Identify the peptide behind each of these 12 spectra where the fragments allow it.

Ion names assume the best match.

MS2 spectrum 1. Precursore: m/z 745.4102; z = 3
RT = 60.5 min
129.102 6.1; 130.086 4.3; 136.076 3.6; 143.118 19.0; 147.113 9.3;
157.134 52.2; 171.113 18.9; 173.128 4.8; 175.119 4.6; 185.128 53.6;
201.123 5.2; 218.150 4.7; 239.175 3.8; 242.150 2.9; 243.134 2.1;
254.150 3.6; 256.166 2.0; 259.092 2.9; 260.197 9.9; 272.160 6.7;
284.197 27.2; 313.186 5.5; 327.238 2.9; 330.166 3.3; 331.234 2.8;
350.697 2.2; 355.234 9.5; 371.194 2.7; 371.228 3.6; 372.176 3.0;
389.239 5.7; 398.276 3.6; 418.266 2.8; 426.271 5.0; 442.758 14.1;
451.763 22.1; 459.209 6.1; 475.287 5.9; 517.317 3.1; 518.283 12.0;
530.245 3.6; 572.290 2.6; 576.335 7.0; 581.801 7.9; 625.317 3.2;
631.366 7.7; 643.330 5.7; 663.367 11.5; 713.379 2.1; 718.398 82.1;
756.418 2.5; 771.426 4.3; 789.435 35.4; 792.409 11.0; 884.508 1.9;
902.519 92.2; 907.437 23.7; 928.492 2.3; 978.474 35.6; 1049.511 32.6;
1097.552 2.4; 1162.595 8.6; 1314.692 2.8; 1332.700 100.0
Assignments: y1 147.113, y2 218.150, y3 331.234, y4 418.266, y5 475.287, y6 576.335, y7 663.367, y8 792.409, y9 907.437, y10 978.474, y11 1049.511, y12 1162.595, y12 2+ 581.801, y14 1332.700, y1-H2O 129.102, y1-NH3 130.086, y2-NH3 201.123, y14-H2O 1314.692, b6-NH3 2+ 350.697, VA-CO internal 143.118, LA-CO internal 157.134, VA internal 171.113, LA internal 185.128, SIA-H2O internal 254.150, LAA internal 256.166, SIA internal 272.160, IVA internal 284.197, GILA internal 355.234, LAAD internal 371.194
Suggested sequence: (+43.01)-HRIVAPGKGILAADESTGSIAK (prob. 0.85); else HRIVAPGK(+43.01)GILAADESTGSIAK (prob. 0.10)
Too few site-determining ions to place the modification firmly.
Precursor error: -4.1 ppm; Intensity explained: 56%; Measured neutral mass: 2233.209 Da

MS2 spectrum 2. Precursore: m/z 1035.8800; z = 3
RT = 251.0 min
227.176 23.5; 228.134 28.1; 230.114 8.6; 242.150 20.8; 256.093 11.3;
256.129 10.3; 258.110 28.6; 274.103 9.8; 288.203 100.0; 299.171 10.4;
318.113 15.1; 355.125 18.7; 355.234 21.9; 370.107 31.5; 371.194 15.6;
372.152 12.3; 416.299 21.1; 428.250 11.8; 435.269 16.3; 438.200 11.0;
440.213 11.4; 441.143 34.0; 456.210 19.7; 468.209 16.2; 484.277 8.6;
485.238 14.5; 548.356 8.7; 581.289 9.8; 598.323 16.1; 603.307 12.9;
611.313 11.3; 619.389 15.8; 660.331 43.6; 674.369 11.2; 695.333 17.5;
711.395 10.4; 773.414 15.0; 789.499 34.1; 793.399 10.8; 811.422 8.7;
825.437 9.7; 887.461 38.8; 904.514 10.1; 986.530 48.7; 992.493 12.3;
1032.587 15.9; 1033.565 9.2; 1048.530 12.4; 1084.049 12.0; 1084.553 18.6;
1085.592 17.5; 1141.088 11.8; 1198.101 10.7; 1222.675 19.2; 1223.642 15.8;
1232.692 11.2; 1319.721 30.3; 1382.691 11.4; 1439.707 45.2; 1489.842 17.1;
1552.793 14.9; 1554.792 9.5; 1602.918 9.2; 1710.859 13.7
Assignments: y2 288.203, y5 603.307, y6 660.331, y7 773.414, y8 887.461, y9 986.530, y10 1085.592, y12 1382.691, y13 1439.707, y14 1552.793, y16 1710.859, y20 2+ 1048.530, y21 2+ 1084.049, b2 227.176, b3 355.234, b4 484.277, b5 598.323, b6 711.395, b7 825.437, b5-NH3 581.289, NL internal 228.134, ASA internal 230.114, IQ internal 242.150, QE internal 258.110, NLA internal 299.171, IQE internal 371.194, QEN internal 372.152, IQEN internal 485.238, y21 2+ M+1 1084.553
Suggested sequence: IIQENLNLALNSASAIGC(+57.02)HVVNIGAEDLR isolated at M+1 (prob. 0.40); else IIQENLNLALN(+0.98)SASAIGC(+57.02)HVVNIGAEDLR (prob. 0.40); else IIQENLN(+0.98)LALNSASAIGC(+57.02)HVVNIGAEDLR (prob. 0.05)
Measured neutral mass: 3104.618 Da (M+1 peak)

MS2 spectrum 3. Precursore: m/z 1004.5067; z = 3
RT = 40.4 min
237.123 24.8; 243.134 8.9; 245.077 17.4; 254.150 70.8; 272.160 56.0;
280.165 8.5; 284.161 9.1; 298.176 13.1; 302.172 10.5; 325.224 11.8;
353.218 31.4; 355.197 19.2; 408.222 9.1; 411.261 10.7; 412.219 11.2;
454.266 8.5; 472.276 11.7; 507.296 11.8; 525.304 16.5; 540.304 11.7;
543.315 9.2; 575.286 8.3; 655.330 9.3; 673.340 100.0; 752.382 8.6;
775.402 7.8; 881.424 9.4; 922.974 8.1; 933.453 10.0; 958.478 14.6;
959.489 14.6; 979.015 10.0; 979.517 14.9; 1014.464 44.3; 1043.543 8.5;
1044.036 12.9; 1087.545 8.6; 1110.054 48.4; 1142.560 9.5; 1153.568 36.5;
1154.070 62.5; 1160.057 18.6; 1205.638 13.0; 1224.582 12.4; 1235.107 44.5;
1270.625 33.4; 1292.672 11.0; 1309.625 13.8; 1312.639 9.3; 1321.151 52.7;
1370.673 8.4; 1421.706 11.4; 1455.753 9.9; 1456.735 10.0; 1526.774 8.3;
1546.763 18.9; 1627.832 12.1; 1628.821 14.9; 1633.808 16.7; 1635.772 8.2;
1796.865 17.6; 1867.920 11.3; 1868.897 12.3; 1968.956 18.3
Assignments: y6 673.340, y9 1014.464, y10 1142.560, y20 2+ 1110.054, y21 2+ 1153.568, y22 2+ 1235.107, y23 2+ 1270.625, y24 2+ 1321.151, y25 2+ 1370.673, b3 272.160, b5 472.276, b6 543.315, y2-H2O 245.077, y6-H2O 655.330, y24-NH3 2+ 1312.639, b3-H2O 254.150, b4-H2O 353.218, b5-H2O 454.266, b6-H2O 525.304, b8-H2O 775.402, LE internal 243.134, SPL-H2O internal 280.165, TVT-H2O internal 284.161, SPL internal 298.176, TVT internal 302.172, KPE internal 355.197, PSLL internal 411.261, PSLLE internal 540.304, y21 2+ M+1 1154.070
Suggested sequence: GITVTAYSPLGSPDRPWAKPEDPSLLED (prob. 0.90)
Precursor error: +2.0 ppm; Intensity explained: 64%; Measured neutral mass: 3010.498 Da

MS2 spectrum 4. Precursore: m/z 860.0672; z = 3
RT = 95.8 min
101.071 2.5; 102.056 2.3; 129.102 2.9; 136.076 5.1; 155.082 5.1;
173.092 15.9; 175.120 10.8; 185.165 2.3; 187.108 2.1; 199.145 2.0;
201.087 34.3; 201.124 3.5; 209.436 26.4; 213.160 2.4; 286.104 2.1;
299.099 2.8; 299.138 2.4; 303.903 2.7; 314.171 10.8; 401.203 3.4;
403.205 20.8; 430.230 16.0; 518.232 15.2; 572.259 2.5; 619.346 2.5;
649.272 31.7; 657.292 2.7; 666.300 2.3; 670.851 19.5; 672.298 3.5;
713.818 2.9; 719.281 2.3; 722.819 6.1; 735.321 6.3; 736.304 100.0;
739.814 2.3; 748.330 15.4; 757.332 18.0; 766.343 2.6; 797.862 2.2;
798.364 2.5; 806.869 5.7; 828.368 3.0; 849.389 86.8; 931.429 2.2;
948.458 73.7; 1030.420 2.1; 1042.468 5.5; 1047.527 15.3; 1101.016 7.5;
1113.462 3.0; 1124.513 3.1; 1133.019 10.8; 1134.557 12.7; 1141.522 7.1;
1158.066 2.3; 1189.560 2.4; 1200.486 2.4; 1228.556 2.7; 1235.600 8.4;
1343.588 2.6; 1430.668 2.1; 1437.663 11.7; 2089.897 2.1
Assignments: y1 175.120, y3 403.205, y4 518.232, y5 649.272, y6 736.304, y7 849.389, y8 948.458, y9 1047.527, y10 1134.557, y11 1235.600, y13 1437.663, y20 2+ 1133.019, y21 2+ 1189.560, b2 201.087, b3 314.171, b4 401.203, b9 1042.468, b10 1141.522, b11 1228.556, b12 1343.588, b12 2+ 672.298, b13 2+ 722.819, b14 2+ 766.343, y6-NH3 719.281, y8-NH3 931.429, y20-CH4SO 2+ 1101.016, b10-NH3 1124.513, b13-H2O 2+ 713.818, b14-H2O 2+ 757.332, b15-H2O 2+ 806.869, a2 173.092, VL-CO internal 185.165, VS internal 187.108, VV internal 199.145, LS internal 201.124, VL internal 213.160, immonium Q 101.071, immonium E 102.056
Suggested sequence: AELSQM(+15.99)QTHVSDTSVVLSMDNNR (prob. 0.99)
Precursor error: -0.1 ppm; Intensity explained: 80%; Measured neutral mass: 2577.180 Da

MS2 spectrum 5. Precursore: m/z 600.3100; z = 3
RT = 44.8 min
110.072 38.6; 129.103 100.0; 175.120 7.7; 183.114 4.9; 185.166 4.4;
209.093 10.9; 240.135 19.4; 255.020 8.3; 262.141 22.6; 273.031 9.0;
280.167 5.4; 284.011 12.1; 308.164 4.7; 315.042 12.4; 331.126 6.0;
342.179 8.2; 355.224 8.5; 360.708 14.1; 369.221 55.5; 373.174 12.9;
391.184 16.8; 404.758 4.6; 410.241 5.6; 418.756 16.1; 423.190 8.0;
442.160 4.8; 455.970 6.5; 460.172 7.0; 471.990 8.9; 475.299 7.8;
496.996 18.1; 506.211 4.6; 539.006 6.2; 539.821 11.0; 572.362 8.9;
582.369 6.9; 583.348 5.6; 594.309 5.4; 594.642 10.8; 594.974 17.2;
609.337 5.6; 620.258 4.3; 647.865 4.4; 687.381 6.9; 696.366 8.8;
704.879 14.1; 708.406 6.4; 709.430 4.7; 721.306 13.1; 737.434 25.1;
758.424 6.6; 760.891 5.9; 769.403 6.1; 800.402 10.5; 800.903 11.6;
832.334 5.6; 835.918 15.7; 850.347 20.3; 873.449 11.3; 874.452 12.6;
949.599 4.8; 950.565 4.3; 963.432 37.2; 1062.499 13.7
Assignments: y2 262.141, y3 391.184, y4 506.211, y5 620.258, y6 721.306, y7 850.347, y8 963.432, y9 1062.499, y14 2+ 800.402, y15 2+ 835.918, b7 737.434, b7 2+ 369.221, b8 2+ 418.756, b9 2+ 475.299, b10 2+ 539.821, b13 2+ 704.879, b14 2+ 769.403, y3-H2O 373.174, y7-H2O 832.334, b2-NH3 183.114, b6-H2O 582.369, b6-NH3 583.348, b7-NH3 2+ 360.708, b8-NH3 2+ 410.241, b13-NH3 2+ 696.366, b14-NH3 2+ 760.891, parent-H2O 3+ 594.309, parent-NH3 3+ 594.642, TND internal 331.126, ETND internal 460.172, immonium H 110.072, parent-NH3 3+ M+1 594.974, y14 2+ M+1 800.903
Suggested sequence: KASLSLHVLETNDEKD (prob. 0.90)
Precursor error: -1.5 ppm; Intensity explained: 57%; Measured neutral mass: 1797.908 Da

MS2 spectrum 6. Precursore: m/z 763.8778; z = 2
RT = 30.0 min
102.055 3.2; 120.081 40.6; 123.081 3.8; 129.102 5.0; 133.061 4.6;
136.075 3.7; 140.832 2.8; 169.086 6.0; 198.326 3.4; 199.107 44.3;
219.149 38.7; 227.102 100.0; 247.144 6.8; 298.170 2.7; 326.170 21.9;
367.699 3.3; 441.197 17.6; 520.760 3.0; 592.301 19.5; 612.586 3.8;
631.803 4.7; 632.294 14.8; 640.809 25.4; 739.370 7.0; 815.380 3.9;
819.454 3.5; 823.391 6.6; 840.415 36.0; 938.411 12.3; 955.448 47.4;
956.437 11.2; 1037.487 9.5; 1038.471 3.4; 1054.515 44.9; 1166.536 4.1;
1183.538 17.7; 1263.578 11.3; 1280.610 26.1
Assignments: y1 133.061, y5 592.301, y6 739.370, y7 840.415, y8 955.448, y9 1054.515, y11 1280.610, y11 2+ 640.809, b2 247.144, y7-NH3 823.391, y8-NH3 938.411, y9-NH3 1037.487, y10-NH3 1166.536, y11-NH3 1263.578, y11-H2O 2+ 631.803, y11-NH3 2+ 632.294, a2 219.149, PE-CO internal 199.107, PE internal 227.102, VPE internal 326.170, PEVD internal 441.197, immonium E 102.055, immonium F 120.081
Suggested sequence: FVPEVDTFTRTTN (prob. 0.99)
Precursor error: -0.1 ppm; Intensity explained: 88%; Measured neutral mass: 1525.741 Da

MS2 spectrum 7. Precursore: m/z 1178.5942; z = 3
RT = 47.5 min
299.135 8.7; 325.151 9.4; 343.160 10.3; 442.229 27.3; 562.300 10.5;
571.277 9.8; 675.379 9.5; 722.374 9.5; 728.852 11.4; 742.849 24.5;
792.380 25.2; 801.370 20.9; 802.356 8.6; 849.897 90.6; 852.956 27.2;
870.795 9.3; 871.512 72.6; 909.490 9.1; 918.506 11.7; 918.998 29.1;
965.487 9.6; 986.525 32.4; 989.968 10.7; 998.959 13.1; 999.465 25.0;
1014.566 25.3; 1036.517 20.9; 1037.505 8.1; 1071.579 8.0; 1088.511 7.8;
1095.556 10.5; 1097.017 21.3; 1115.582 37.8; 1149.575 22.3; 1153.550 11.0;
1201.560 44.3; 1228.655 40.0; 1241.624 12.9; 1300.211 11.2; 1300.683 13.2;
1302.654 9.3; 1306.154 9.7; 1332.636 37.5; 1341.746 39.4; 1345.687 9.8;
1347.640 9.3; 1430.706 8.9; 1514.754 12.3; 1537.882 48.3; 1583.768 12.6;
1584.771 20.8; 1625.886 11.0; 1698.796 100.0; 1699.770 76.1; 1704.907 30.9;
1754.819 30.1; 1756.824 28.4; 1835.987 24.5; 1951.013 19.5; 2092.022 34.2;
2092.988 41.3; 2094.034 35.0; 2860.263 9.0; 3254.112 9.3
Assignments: y5 562.300, y6 675.379, y8 871.512, y9 986.525, y10 1115.582, y11 1228.655, y12 1341.746, y14 1537.882, y17 1835.987, y17 2+ 918.506, y18 1951.013, y27 2+ 1514.754, b11 1201.560, b13 2+ 742.849, b14 1583.768, b14 2+ 792.380, b15 1698.796, b15 2+ 849.897, b18 2+ 998.959, b20 2+ 1097.017, b21 2+ 1153.550, y17-H2O 2+ 909.490, b18-H2O 2+ 989.968, b20-NH3 2+ 1088.511, PNS internal 299.135, b18 2+ M+1 999.465, b14 M+1 1584.771
Suggested sequence: AYSALGSHREEPWVDPNSPVLLEDPVLC(+57.02)ALAK (prob. 0.90)
Precursor error: -1.5 ppm; Intensity explained: 53%; Measured neutral mass: 3532.761 Da

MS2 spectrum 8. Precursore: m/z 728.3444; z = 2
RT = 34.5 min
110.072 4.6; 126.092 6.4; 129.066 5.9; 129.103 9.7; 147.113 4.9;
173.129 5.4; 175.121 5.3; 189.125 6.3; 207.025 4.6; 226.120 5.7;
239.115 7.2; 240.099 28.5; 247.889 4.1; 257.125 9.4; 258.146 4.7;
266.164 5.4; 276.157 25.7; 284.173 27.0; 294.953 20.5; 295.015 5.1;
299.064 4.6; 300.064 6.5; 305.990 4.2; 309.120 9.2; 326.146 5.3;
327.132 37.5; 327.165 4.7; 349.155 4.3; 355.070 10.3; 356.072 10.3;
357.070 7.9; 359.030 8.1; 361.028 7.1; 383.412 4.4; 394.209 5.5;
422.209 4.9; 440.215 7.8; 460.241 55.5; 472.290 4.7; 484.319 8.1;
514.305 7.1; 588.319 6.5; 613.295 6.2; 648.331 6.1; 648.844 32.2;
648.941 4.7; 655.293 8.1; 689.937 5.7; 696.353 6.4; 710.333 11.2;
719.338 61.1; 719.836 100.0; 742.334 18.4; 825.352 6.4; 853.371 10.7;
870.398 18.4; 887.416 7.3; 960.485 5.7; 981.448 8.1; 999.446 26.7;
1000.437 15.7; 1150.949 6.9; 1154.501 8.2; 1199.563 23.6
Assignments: y1 147.113, y2 284.173, y5 613.295, y6 742.334, y7 870.398, y8 999.446, y10 1199.563, b2 257.125, b11 2+ 655.293, y1-H2O 129.103, y2-H2O 266.164, y7-NH3 853.371, b2-H2O 239.115, b2-NH3 240.099, b3-H2O 326.146, b3-NH3 327.132, b4-NH3 440.215, b10-H2O 1154.501, parent-H2O 2+ 719.338, parent-NH3 2+ 719.836, immonium H 110.072
Suggested sequence: QQSLEQEEAEHK (prob. 0.99)
Precursor error: +7.2 ppm; Intensity explained: 52%; Measured neutral mass: 1454.674 Da

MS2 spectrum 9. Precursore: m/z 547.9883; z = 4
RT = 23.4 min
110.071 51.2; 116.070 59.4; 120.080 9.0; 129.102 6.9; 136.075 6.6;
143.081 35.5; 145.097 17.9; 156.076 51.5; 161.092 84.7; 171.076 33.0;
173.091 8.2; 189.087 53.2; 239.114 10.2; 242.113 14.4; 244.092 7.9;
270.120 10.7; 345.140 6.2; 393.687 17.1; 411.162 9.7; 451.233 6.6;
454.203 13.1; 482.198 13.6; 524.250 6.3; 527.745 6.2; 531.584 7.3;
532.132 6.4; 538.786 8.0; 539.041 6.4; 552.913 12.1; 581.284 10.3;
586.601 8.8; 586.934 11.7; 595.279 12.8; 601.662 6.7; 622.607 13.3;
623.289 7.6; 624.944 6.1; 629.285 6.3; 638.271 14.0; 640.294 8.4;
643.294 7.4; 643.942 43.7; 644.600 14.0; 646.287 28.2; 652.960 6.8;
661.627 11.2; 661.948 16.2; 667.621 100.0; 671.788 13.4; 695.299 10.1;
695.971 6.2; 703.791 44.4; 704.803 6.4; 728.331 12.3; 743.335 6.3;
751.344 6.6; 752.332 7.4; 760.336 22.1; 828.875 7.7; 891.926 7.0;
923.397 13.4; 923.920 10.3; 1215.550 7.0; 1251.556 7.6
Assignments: y1 156.076, y2 270.120, y6 2+ 393.687, y12 2+ 703.791, y13 2+ 760.336, y14 3+ 552.913, y15 3+ 586.601, y16 3+ 624.944, y17 3+ 643.942, y18 3+ 667.621, b2 189.087, y12-CH4SO 2+ 671.788, y13-CH4SO 2+ 728.331, b2-H2O 171.076, b3-H2O 242.113, a2 161.092, TA-CO internal 145.097, TA internal 173.091, TH internal 239.114, AGD internal 244.092, TAGD internal 345.140, GDTH internal 411.162, immonium H 110.071, immonium F 120.080, y15 3+ M+1 586.934
Suggested sequence: STAGDTHLGGEDFDNRM(+15.99)VNH (prob. 0.99)
Precursor error: +0.1 ppm; Intensity explained: 60%; Measured neutral mass: 2187.924 Da

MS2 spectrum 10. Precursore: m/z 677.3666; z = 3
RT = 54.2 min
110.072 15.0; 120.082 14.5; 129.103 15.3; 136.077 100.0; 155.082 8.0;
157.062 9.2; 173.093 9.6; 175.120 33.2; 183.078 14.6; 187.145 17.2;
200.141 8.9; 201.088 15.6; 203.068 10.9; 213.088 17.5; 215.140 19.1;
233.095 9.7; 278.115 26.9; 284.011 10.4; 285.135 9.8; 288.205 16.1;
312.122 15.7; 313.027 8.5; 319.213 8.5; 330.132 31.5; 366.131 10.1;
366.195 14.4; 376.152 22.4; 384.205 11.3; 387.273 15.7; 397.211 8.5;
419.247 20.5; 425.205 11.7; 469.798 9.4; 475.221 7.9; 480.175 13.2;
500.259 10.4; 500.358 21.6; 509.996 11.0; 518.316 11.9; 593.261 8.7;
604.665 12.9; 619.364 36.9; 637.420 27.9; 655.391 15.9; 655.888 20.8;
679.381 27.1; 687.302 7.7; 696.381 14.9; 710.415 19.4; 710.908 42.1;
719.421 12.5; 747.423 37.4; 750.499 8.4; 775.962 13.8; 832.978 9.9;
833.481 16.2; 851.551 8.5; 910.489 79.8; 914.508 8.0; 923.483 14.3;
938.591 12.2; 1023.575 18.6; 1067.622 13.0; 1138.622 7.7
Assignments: y1 175.120, y2 288.205, y3 387.273, y4 500.358, y5 637.420, y5 2+ 319.213, y6 750.499, y7 851.551, y8 938.591, y8 2+ 469.798, y9 1067.622, y13 2+ 775.962, b5 593.261, SDY internal 366.131, SDYN internal 480.175, immonium H 110.072, immonium Y 136.077
Suggested sequence: LSDYNIQKESTLHLVLR isolated at M+1 (prob. 0.60); else LSDYNIQ(+0.98)KESTLHLVLR (prob. 0.30)
The extra dalton could be deamidation or an isotope peak.
Measured neutral mass: 2029.078 Da (M+1 peak)

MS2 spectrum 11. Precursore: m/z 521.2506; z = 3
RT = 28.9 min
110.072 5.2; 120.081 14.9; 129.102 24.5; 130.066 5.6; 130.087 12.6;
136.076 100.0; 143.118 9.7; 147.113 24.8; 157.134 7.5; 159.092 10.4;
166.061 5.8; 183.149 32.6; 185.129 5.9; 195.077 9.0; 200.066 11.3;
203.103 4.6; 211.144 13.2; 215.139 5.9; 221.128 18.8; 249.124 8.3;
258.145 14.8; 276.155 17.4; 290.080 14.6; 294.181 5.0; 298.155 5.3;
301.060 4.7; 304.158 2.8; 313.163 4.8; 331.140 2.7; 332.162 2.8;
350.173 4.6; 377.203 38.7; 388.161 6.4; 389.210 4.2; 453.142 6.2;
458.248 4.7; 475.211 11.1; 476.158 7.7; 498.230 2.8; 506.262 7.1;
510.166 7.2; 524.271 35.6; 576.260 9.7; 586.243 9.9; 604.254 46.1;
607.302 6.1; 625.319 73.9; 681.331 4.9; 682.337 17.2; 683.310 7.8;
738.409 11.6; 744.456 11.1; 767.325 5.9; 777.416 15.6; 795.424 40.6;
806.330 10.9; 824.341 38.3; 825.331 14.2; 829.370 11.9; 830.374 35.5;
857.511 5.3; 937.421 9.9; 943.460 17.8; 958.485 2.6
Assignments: y1 147.113, y2 276.155, y3 377.203, y4 524.271, y5 625.319, y5 2+ 313.163, y6 738.409, y7 795.424, y8 958.485, b3 475.211, b4 604.254, b6 824.341, b7 937.421, y1-H2O 129.102, y1-NH3 130.087, y2-H2O 258.145, y2-NH3 2+ 130.066, y4-H2O 506.262, y5-H2O 607.302, y5-H2O 2+ 304.158, y7-H2O 777.416, y7-H2O 2+ 389.210, b2-NH3 298.155, b4-H2O 586.243, b6-H2O 806.330, a4 576.260, LT internal 215.139, TF-CO internal 221.128, TF internal 249.124, C(+57.02)E internal 290.080, TFT-H2O internal 332.162, TFT internal 350.173, C(+57.02)EY internal 453.142, WC(+57.02)E internal 476.158, C(+57.02)EYG internal 510.166, immonium F 120.081, immonium Y 136.076, immonium W 159.092
Suggested sequence: KWC(+57.02)EYGLTFTEK (prob. 0.99)
Precursor error: +1.1 ppm; Intensity explained: 72%; Measured neutral mass: 1560.730 Da

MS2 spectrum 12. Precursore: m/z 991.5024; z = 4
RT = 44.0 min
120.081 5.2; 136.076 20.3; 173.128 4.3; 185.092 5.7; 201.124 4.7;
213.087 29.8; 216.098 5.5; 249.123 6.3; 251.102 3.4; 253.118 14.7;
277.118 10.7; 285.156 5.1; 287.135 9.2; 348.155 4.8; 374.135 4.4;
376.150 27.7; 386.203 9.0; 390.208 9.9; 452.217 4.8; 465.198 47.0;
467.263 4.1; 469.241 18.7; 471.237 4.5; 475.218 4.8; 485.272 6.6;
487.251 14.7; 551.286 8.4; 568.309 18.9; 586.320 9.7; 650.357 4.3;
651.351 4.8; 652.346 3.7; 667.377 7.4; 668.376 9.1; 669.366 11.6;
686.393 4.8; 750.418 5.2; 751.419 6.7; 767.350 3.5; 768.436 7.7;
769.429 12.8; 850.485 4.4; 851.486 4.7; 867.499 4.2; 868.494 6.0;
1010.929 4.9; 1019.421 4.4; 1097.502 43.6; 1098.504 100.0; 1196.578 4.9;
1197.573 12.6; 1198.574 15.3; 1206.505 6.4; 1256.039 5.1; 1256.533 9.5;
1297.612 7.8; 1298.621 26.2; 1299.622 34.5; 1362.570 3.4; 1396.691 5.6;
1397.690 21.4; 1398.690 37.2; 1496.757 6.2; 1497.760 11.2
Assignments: y6 767.350, y9 1098.504, y10 1197.573, y11 1298.621, y12 1397.690, y13 1496.757, b10 2+ 568.309, b12-H2O 2+ 651.351, immonium F 120.081, immonium Y 136.076, y10 M+1 1198.574, y11 M+1 1299.622, y13 M+1 1497.760
Suggested sequence: SSMVLTKMKEIAEAYLGKTVTNAVVTVPAYFN(+0.98)DSQR (prob. 0.45); else SSMVLTKMKEIAEAYLGKTVTNAVVTVPAYFNDSQ(+0.98)R (prob. 0.10)
Too few site-determining ions to place the modification firmly.
Measured neutral mass: 3961.980 Da

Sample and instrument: Species: Homo sapiens. MS/MS fragmentation: HCD.